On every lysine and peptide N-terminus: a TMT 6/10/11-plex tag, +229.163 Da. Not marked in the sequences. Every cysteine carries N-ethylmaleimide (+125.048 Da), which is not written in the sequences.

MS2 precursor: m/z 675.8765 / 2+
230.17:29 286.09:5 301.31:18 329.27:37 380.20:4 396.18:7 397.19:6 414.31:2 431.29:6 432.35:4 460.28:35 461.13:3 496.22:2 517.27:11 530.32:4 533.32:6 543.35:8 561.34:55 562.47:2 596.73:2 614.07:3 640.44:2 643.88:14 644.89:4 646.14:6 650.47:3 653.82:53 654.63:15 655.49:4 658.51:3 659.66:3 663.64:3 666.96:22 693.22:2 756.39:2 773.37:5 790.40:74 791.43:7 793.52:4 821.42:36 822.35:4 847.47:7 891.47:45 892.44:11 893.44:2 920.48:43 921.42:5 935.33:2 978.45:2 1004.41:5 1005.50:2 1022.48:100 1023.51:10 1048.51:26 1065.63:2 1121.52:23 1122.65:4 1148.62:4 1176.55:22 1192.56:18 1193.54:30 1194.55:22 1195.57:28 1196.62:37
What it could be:
* VMTPYVQQR: 0.99
Precursor mass error: +4.1 ppm; Intensity explained: 63%; Bonds covered: 8 of 8; Protein match: Membrane progesterone receptor epsilon (Paqr9, Q6TCG2); Precursor neutral mass: 1349.738 Da
Fragment matches: y(3) = 431.29, y(4) = 530.32, y(6) = 790.40, y(7) = 891.47, y(8) = 1022.48, b(1) = 329.27, b(2) = 460.28, b(3) = 561.34, b(4) = 658.51, b(5) = 821.42, b(6) = 920.48, b(7) = 1048.51, b(8) = 1176.55, y(2)-NH3 = 286.09, y(6)-NH3 = 773.37, y(8)-H2O = 1004.41, b(3)-H2O = 543.35, b(4)-H2O = 640.44, a(1) = 301.31, a(3) = 533.32, a(5) = 793.52, a(8) = 1148.62, precursor-H2O 2+ = 666.96, b(2) 13C = 461.13, b(3) 13C = 562.47, y(6) 13C = 791.43, b(5) 13C = 822.35, y(7) 13C = 892.44, b(6) 13C = 921.42, y(8) 13C = 1023.51

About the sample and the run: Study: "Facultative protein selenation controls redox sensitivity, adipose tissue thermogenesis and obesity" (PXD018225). Organism of origin: Mus musculus. Enzyme: trypsin. Fragmentation was carried out by CID, with LTQ Orbitrap Velos as the instrument. Fragment masses are of low resolution, good to about 0.5 m/z.